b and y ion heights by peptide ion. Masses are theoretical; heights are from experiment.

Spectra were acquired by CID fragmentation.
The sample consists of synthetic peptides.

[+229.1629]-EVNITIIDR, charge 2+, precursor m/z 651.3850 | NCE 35
Masse 290.146 Int. 20 y2
Masse 359.213 Int. 250 b1
Masse 403.230 Int. 40 y3
Masse 458.281 Int. 150 b2
Masse 516.314 Int. 40 y4
Masse 572.324 Int. 220 b3
Masse 617.362 Int. 100 y5
Masse 685.408 Int. 220 b4
Masse 730.446 Int. 80 y6
Masse 786.456 Int. 300 b5
Masse 844.489 Int. 240 y7
Masse 899.540 Int. 340 b6
Masse 943.557 Int. 330 y8
Masse 1012.624 Int. 210 b7
Masse 1127.651 Int. 1000 b8

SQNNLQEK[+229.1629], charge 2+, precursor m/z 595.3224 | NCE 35
Masse 216.098 Int. 120 b2
Masse 330.141 Int. 30 b3
Masse 376.276 Int. 640 y1
Masse 444.184 Int. 110 b4
Masse 487.777 Int. 230 y6^2+
Masse 505.318 Int. 730 y2
Masse 551.806 Int. 120 y7^2+
Masse 557.268 Int. 510 b5
Masse 633.377 Int. 1000 y3
Masse 685.326 Int. 140 b6
Masse 746.461 Int. 260 y4
Masse 814.369 Int. 150 b7
Masse 860.504 Int. 160 y5
Masse 974.547 Int. 240 y6

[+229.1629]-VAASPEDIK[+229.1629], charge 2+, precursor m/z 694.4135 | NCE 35
Masse 329.239 Int. 230 b1
Masse 376.276 Int. 180 y1
Masse 400.276 Int. 260 b2
Masse 471.313 Int. 310 b3
Masse 489.360 Int. 1000 y2
Masse 530.298 Int. 50 y8^2+
Masse 558.345 Int. 420 b4
Masse 604.387 Int. 130 y3
Masse 733.429 Int. 20 y4
Masse 784.440 Int. 100 b6
Masse 830.482 Int. 530 y5
Masse 899.467 Int. 960 b7
Masse 917.514 Int. 290 y6
Masse 988.551 Int. 210 y7
Masse 1012.551 Int. 100 b8
Masse 1059.588 Int. 410 y8

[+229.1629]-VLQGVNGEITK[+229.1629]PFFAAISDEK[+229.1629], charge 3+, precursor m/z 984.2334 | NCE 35
Masse 329.239 Int. 140 b1
Masse 376.276 Int. 190 y1
Masse 442.323 Int. 160 b2
Masse 505.318 Int. 670 y2
Masse 555.306 Int. 20 y8^2+
Masse 570.381 Int. 270 b3
Masse 620.345 Int. 120 y3
Masse 627.403 Int. 160 b4
Masse 677.366 Int. 20 y10^2+
Masse 707.377 Int. 390 y4
Masse 726.471 Int. 160 b5
Masse 799.488 Int. 970 b11^2+
Masse 820.461 Int. 260 y5
Masse 840.514 Int. 160 b6
Masse 848.014 Int. 80 b12^2+
Masse 855.995 Int. 220 y11^2+
Masse 891.498 Int. 240 y6
Masse 897.536 Int. 100 b7
Masse 906.519 Int. 260 y12^2+
Masse 921.548 Int. 300 b13^2+
Masse 962.536 Int. 580 y7
Masse 963.061 Int. 520 y13^2+
Masse 995.082 Int. 200 b14^2+
Masse 1026.578 Int. 240 b8
Masse 1027.582 Int. 150 y14^2+
Masse 1030.601 Int. 360 b15^2+
Masse 1056.093 Int. 180 y15^2+
Masse 1066.119 Int. 300 b16^2+
Masse 1109.604 Int. 180 y8
Masse 1113.115 Int. 200 y16^2+
Masse 1122.661 Int. 190 b17^2+
Masse 1139.662 Int. 180 b9
Masse 1162.649 Int. 140 y17^2+
Masse 1166.177 Int. 80 b18^2+
Masse 1191.159 Int. 310 y18^2+
Masse 1223.691 Int. 970 b19^2+
Masse 1240.710 Int. 170 b10
Masse 1255.189 Int. 210 y19^2+
Masse 1256.672 Int. 60 y9
Masse 1288.212 Int. 210 b20^2+
Masse 1311.731 Int. 640 y20^2+
Masse 1353.725 Int. 1000 y10
Masse 1597.968 Int. 90 b11
Masse 1710.983 Int. 30 y11
Masse 1812.031 Int. 50 y12